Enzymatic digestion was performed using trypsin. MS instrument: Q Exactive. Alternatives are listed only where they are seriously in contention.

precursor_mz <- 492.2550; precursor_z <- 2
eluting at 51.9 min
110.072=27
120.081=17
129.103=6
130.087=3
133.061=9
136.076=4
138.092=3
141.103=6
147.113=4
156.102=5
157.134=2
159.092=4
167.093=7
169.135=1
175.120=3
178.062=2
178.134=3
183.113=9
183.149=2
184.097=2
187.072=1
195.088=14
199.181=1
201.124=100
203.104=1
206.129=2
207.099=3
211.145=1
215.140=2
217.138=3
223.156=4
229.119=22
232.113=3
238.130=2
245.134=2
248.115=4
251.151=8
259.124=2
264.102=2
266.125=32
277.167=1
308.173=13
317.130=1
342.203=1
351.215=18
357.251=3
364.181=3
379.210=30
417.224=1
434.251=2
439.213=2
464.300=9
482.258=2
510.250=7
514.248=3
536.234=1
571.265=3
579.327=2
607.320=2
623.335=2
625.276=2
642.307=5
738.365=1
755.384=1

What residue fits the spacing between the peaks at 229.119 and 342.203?
The gap is 113.084, which matches leucine or isoleucine (L/I), residue mass 113.084.

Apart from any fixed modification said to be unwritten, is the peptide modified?
No, nothing to report.

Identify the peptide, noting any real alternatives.
DLLAGHLMN
Chance of being right: 99%

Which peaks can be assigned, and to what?
- immonium H, 110.072
- y1, 133.061
- int(GH-28), 167.093
- int(GH), 195.088
- a2, 201.124
- int(LM-28), 217.138
- int(HL-28), 223.156
- b2, 229.119
- int(LM), 245.134
- int(HL), 251.151
- y2, 264.102
- int(AGH), 266.125
- int(GHL), 308.173
- b3, 342.203
- int(LAGH), 379.210
- b8-18^2, 417.224
- int(GHLM), 439.213
- y4, 514.248
- y5, 571.265
- a6, 579.327
- b6, 607.320
- y6-17, 625.276
- y6, 642.307
- y7-17, 738.365
- y7, 755.384

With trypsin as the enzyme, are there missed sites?
Zero.

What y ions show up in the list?
y1, y2, y4, y5, y6 and y7.